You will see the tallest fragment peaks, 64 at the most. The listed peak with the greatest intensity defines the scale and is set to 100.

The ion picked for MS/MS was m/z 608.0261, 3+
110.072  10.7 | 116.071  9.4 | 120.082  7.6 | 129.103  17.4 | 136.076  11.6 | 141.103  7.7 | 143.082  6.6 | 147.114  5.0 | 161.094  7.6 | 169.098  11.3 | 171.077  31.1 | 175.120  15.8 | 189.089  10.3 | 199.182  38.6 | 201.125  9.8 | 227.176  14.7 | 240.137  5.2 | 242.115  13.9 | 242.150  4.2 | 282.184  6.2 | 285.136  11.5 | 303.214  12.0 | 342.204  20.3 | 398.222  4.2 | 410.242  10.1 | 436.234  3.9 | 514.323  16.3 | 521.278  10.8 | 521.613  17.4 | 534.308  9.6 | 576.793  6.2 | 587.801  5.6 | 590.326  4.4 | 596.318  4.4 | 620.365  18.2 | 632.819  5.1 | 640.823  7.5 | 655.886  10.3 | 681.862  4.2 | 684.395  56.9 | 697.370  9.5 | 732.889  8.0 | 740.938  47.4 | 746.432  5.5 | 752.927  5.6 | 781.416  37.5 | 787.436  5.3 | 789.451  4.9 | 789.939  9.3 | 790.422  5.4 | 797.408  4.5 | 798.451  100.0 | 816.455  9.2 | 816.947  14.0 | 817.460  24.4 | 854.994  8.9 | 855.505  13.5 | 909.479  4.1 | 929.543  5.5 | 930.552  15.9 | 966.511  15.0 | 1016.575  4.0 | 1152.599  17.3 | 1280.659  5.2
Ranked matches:
1. LLDLGAPDIIVRNEKR, probability 99%
Modifications: none
Formula: C80H140N24O24
Precursor mass error: +5.1 ppm
Matched intensity: 46%
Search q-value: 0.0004
Taxon: Acididesulfobacillus acetoxydans
Observed mass: 1821.056 Da
Residues the ladder does not order: P7-D8, I9-E14
Fragment assignments:
AP-CO internal	141.103
AP internal	169.098
y1	175.120
a2	199.182
b2	227.176
LGA internal	242.150
y2	303.214
b3	342.204
y8^2+	514.323
y10^2+	620.365
y11^2+	655.886
y12^2+	684.395
y13^2+	740.938
y14-H2O^2+	789.451
y14-NH3^2+	789.939
y14^2+	798.451
y15^2+	854.994

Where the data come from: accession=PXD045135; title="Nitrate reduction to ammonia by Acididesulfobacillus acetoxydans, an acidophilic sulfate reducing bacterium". Sample: Acididesulfobacillus acetoxydans. Recorded for this sample: strain: DSM 29876; material: cells; medium: anoxic basal medium with glycerol and yeast extract; time: mid-exponential phase; treatment: sulfate as electron acceptor (20 mM sulfate). Peptides were produced with trypsin as the protease. Instrument: Orbitrap Exploris 480 (fragmentation by HCD).